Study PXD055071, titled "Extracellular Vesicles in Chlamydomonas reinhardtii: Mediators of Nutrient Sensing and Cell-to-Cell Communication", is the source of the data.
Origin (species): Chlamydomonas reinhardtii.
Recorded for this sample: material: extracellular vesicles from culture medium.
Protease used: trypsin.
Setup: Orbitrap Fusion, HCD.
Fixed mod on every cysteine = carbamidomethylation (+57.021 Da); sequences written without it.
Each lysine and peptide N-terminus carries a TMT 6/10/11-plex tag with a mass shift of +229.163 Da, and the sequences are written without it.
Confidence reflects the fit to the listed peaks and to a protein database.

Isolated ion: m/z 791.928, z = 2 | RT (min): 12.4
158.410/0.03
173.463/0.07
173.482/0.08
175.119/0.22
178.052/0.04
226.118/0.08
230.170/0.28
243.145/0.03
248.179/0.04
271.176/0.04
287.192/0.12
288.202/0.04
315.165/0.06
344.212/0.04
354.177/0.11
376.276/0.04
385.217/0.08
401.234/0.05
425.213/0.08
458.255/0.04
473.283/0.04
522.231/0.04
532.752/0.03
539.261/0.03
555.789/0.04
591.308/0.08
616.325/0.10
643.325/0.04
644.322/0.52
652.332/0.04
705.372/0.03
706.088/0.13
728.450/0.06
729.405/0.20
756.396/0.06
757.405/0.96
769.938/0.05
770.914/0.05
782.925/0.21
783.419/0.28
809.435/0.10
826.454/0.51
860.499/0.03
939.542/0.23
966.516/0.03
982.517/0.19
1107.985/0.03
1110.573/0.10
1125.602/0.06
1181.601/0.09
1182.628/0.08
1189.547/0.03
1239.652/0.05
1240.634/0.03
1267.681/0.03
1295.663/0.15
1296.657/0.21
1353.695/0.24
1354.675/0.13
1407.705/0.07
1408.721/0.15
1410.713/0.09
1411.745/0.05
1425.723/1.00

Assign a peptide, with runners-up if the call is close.
GGGGGELPQQANIR
Assignment confidence: 99%

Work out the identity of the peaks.
y1 at 175.119, int PQ at 226.118, intact tag at 230.170, y2-17 at 271.176, b1 at 287.192, y2 at 288.202, b2 at 344.212, int PQQ at 354.177, y3-17 at 385.217, b3 at 401.234, int PQQA at 425.213, b4 at 458.255, y4 at 473.283, int PQQAN at 539.261, a6 at 616.325, b6 at 644.322, y6 at 729.405, b7 at 757.405, precursor-18^2+ at 782.925, precursor-17^2+ at 783.419, y7-17 at 809.435, y7 at 826.454, y8 at 939.542, b9 at 982.517, b10 at 1110.573, y10 at 1125.602, b11 at 1181.601, y11 at 1182.628, y12 at 1239.652, b12 at 1295.663, y13 at 1296.657, b13 at 1408.721

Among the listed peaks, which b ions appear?
b1, b2, b3, b4, b6, b7, b9, b10, b11, b12 and b13.

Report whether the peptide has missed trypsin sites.
Missed sites: 0.

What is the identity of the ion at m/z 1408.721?
The identity of the m/z 1408.721 peak is b13: the first 13 residues (GGGGGELPQQANI), charge 1+.